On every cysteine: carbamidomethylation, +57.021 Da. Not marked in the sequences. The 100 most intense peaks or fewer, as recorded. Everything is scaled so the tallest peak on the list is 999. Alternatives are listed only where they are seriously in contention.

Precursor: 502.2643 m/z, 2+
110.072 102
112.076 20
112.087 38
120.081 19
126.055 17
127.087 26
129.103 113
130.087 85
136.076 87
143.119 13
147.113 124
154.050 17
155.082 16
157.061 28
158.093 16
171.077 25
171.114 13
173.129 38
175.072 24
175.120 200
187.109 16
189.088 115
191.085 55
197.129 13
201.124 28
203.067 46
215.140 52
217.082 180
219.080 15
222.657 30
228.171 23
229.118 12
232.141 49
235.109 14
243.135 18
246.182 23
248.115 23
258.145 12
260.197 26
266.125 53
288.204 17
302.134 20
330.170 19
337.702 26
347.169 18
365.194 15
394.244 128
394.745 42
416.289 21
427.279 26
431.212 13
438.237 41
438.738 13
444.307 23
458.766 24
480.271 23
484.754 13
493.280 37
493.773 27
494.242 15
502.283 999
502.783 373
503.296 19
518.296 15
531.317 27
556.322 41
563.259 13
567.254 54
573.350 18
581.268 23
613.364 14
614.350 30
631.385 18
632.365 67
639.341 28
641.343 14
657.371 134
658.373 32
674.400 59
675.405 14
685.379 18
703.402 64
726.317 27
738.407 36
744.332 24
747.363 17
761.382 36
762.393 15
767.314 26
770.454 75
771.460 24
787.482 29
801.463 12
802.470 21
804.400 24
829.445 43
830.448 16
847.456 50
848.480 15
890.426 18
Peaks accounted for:
- y1+ +K, 147.113
- y2+ +I, 260.197
- y5+ +ESY, 639.341
- y6+ +V, 738.407
- y7++ +H, 438.237
- b3+ +GAH, 266.125
- b4+ +V, 365.194
- b5+ +E, 494.242
- b6+ +S, 581.268
- b7+ +Y, 744.332
- y1-H2O+, 129.103
- y1-NH3+, 130.087
- b3-H2O+, 248.115
- b6-H2O+, 563.259
- b7-H2O+, 726.317
- Imm-H, 110.072
- Imm-Y, 136.076
- y7++ 13C, 438.738
Proposed peptide: GAHVESYIK
Reliability: confident
Close rivals: none
Elemental formula: C45H70N12O14; Precursor mass error: +0.6 ppm; Share of listed intensity explained: 17%; Bonds covered: 7 of 8; Source protein: N-acetylglucosamine-6-phosphate deacetylase (A0A8R2AIC6); Protein positions: 148-156; Organism: Bombyx mori; Measured neutral mass: 1002.514 Da; Stretches of unproven order: G1-A2
Likely interfering peptide: SEITELRR, 2+, precursor 502.28. Ions: y1+ 175.120, b2+ 217.082, b4+ 431.212, y3+ 444.307, y4+ 573.350, y5+ 674.400, y6+ 787.482, b7+ 829.445

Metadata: Species sampled: Bombyx mori. Recorded for this sample: material: whole animal; time: pupa, day 3 post-pupation; stage: pupa. Proteolytic enzyme: trypsin. MS instrument: Orbitrap Exploris 480 | fragmentation: HCD.